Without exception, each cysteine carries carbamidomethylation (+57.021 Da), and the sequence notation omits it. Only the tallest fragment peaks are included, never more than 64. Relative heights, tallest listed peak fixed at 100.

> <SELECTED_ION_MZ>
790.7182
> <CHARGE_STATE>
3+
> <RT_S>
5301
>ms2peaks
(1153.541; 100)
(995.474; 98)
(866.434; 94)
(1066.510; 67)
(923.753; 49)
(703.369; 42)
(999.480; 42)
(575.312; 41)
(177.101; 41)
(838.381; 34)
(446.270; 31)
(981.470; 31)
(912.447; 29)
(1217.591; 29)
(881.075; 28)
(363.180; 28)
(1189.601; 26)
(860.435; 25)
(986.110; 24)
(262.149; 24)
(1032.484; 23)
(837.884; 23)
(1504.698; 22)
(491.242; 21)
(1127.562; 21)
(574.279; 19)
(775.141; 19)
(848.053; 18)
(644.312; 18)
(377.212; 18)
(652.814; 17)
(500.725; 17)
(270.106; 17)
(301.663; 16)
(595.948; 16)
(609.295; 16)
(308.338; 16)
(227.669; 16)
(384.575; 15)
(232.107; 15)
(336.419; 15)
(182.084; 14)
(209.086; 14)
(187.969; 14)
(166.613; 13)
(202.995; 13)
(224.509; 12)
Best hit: DPGERFPLSFASAEYQEALSR
How sure: 99%
Close rivals: none
Formula: C105H156N28O35
Calculated monoisotopic mass: 2369.1288 Da
Precursor mass error: +1.7 ppm
Intensity explained: 54%
Cleavages seen: 11 of 20
Taxon: Homo sapiens
Residues the ladder does not order: D1-G3, E4-L8, F10-A11, A18-L19, S20-R21
Ion assignments:
| m/z | ion |
|---|---|
| 262.149 | y2 |
| 270.106 | b3 |
| 446.270 | y4 |
| 491.242 | b9-18(2+) |
| 575.312 | y5 |
| 609.295 | b11(2+) |
| 652.814 | b12(2+) |
| 703.369 | y6 |
| 866.434 | y7 |
| 912.447 | b8 |
| 981.470 | b9-18 |
| 995.474 | y8 |
| 999.480 | b9 |
| 1066.510 | y9 |
| 1153.541 | y10 |
| 1217.591 | b11 |
| 1504.698 | b14 |

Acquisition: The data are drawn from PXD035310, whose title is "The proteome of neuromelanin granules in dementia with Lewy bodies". The sample under study is from Homo sapiens. Protease: trypsin. Mass spectrometer: Orbitrap Fusion Lumos. Fragmentation method: HCD.